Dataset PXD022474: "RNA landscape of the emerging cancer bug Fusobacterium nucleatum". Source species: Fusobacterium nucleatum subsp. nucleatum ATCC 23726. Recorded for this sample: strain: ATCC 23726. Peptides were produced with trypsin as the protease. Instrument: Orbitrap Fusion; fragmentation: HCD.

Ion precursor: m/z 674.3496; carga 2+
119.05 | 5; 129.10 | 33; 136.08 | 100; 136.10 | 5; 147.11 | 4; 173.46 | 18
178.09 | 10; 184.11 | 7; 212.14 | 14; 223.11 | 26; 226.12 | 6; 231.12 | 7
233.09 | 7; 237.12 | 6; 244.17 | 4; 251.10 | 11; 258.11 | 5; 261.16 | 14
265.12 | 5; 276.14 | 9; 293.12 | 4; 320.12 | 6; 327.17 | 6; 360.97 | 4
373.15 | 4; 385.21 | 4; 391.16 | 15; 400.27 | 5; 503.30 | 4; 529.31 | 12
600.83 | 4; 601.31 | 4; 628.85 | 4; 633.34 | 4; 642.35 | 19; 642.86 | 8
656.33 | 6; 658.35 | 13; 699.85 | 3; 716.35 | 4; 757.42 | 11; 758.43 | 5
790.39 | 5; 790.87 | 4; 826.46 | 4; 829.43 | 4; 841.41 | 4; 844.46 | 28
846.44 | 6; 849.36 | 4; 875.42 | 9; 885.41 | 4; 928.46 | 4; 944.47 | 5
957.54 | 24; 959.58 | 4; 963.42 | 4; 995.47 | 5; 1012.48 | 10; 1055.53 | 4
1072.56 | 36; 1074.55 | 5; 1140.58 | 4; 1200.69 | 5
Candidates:
  M[Oxidation]KDLSVEERPK (secure, 99%)
Molecular formula: C56H98N16O20S
Calculated monoisotopic mass: 1346.6864 Da
Share of listed intensity explained: 39%
Cleavages seen: 10 of 10
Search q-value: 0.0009
Organism: Fusobacterium nucleatum
Observed mass: 1346.685 Da
Order not shown by the fragments: none
Peak labels: 147.11 (y1), 244.17 (y2), 400.27 (y3), 529.31 (y4), 658.35 (y5), 757.42 (y6), 844.46 (y7), 957.54 (y8), 1072.56 (y9), 600.83 (y10++), 276.14 (b2), 391.16 (b3), 129.10 (y1-H2O), 1055.53 (y9-NH3), 212.14 (b2-CH4SO), 327.17 (b3-CH4SO), 373.15 (b3-H2O), 642.35 (prec-CH4SO++)